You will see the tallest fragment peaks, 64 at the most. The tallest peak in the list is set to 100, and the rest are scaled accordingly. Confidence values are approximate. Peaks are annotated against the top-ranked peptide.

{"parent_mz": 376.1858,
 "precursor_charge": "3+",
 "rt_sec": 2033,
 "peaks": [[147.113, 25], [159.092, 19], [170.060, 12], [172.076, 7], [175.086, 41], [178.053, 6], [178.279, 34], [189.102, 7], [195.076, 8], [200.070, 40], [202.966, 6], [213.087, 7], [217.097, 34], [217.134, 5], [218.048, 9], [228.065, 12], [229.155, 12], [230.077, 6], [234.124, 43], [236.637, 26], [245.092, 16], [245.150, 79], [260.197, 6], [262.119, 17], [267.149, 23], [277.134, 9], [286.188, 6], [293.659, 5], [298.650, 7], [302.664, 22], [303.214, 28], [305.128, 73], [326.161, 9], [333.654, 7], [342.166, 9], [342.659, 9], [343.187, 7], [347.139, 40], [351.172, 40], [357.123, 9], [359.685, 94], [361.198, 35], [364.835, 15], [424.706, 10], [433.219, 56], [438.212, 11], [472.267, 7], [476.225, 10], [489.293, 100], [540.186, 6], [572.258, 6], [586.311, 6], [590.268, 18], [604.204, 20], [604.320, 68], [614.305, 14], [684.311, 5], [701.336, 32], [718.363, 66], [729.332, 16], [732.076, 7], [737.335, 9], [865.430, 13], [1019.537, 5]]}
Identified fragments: 489.293 -> y3 | 359.685 -> y5 2+ | 245.150 -> y3 2+ | 604.320 -> y4 | 718.363 -> y5 | 433.219 -> y6 2+ | 234.124 -> a2 | 351.172 -> y5-NH3 2+ | 701.336 -> y5-NH3 | 303.214 -> y2 | 236.637 -> y3-NH3 2+ | 147.113 -> y1 | 302.664 -> y4 2+ | 159.092 -> W immonium | 262.119 -> b2 | 245.092 -> b2-NH3 | 865.430 -> y6 | 424.706 -> y6-NH3 2+ | 472.267 -> y3-NH3 | 343.187 -> internal WR | 572.258 -> internal NDWR | 586.311 -> y4-H2O | 286.188 -> y2-NH3 | 230.077 -> internal ND | 293.659 -> y4-H2O 2+
Best match: NFFNDWRK
Conf.: near certain
Next best: n/a
Modified residues: none; Molecular formula: C53H71N15O13; Share of listed intensity explained: 57%; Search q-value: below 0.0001; Observed mass: 1125.536 Da; Order not shown by the fragments: N1-F2

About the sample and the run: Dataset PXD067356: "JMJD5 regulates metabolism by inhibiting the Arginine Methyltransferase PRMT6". Species in the dataset: Homo sapiens and Mus musculus. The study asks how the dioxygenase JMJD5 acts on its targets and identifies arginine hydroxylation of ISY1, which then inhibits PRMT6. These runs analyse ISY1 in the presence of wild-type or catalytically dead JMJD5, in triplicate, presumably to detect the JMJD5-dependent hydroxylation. Sample conditions: genotype: JMJD5 wild type. For digestion, trypsin was used. Instrument: Orbitrap Fusion Lumos; fragmentation: HCD.